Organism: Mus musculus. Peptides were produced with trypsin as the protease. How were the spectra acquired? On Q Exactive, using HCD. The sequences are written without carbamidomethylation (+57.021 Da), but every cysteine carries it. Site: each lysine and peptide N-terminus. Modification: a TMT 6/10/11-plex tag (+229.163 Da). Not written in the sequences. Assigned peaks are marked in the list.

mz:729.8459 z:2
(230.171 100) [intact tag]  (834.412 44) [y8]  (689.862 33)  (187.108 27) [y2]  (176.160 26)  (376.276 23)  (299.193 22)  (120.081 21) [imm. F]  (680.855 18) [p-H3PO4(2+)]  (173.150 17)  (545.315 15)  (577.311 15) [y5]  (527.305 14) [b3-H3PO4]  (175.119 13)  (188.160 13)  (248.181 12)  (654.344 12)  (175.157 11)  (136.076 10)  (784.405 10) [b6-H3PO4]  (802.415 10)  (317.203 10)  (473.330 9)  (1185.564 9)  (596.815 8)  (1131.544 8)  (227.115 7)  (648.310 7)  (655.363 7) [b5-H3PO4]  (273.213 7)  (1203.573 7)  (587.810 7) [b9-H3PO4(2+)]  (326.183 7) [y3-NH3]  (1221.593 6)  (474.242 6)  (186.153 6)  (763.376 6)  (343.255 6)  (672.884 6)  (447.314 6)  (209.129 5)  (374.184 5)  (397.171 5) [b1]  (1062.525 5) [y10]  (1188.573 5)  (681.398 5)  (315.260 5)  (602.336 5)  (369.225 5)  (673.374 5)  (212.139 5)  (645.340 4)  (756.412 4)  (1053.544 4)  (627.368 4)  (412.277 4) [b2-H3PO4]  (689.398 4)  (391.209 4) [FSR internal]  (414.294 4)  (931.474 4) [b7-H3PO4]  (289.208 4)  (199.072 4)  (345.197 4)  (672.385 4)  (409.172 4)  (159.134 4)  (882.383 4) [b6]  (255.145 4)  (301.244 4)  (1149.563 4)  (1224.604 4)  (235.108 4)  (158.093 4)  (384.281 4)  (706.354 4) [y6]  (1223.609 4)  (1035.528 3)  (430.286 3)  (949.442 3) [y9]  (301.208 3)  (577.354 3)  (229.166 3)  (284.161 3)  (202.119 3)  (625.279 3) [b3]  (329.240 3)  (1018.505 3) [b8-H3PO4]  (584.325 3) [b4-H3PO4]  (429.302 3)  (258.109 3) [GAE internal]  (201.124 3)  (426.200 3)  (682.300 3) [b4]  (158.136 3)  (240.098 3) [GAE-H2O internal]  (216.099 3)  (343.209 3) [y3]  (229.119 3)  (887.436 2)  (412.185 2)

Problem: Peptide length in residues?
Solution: 11 residues long.

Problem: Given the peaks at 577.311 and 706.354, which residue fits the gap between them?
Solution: gap=129.043; residue=glutamate (E); residue mass=129.043

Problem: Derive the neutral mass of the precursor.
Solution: First m/z − 1.00728, then × 2: 1457.677 Da.

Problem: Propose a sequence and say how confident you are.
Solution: S[Phospho]LDGAEFSRPA
Assignment confidence: 99%

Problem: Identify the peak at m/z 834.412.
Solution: What appears at m/z 834.412 is y8, namely the last 8 residues (GAEFSRPA), charge 1+.

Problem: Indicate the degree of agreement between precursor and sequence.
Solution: The m/z should be 729.8450 in theory, so the error is +1.2 ppm.